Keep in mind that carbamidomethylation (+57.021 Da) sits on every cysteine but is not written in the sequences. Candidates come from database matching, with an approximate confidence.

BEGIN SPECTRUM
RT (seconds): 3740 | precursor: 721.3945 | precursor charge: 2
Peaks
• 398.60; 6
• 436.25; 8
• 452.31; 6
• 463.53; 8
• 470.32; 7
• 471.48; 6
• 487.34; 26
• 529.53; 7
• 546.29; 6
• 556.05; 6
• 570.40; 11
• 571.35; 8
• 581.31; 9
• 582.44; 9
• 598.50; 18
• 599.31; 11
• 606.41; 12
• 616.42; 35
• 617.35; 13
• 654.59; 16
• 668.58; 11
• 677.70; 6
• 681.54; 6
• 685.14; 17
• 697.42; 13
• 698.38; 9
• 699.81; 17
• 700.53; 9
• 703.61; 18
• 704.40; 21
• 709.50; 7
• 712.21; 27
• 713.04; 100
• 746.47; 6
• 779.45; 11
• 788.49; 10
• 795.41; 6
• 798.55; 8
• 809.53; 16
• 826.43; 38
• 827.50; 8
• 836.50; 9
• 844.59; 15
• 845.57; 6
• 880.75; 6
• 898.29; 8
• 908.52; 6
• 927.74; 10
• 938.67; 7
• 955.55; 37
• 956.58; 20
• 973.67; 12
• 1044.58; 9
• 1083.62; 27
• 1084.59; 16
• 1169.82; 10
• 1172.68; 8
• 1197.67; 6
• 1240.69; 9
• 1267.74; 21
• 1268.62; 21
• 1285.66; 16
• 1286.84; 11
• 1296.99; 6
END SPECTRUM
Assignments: y4 487.34, y5 +E 616.42, y7 +VE 844.59, y8 +E 973.67, y9 +A 1044.58, y10 +Q 1172.68, y11 +I 1285.66, b5 598.50, b6 +V 697.42, b7 +E 826.43, b8 +E 955.55, b9 +Q 1083.62, b11 +LA 1267.74, y4-NH3 470.32, b4-NH3 452.31, b5-NH3 581.31, b7-NH3 809.53, b8-NH3 938.67, a5 570.40, a7 798.55, y5+i 617.35, y7+i 845.57, b9+i 1084.59, b11+i 1268.62, y11+i 1286.84
Putative peptide: RIQAEVEEQLAR, probability 0.99
Modifications: none
Formula: C60H104N20O21
Cleavages seen: 10 of 11
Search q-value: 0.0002
Neutral mass: 1440.774 Da

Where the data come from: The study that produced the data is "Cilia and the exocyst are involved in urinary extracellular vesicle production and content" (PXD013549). The sample originates from Canis lupus familiaris. Conditions of this sample: strain: MDCK; material: extracellular vesicles from conditioned medium; medium: MEM with 5% exosome-depleted FBS; extract: ultracentrifugation pellet, tryptic digest. Proteins were digested with trypsin. Which instrument? LTQ Orbitrap Elite. Fragment m/z values are accurate only to about 0.5.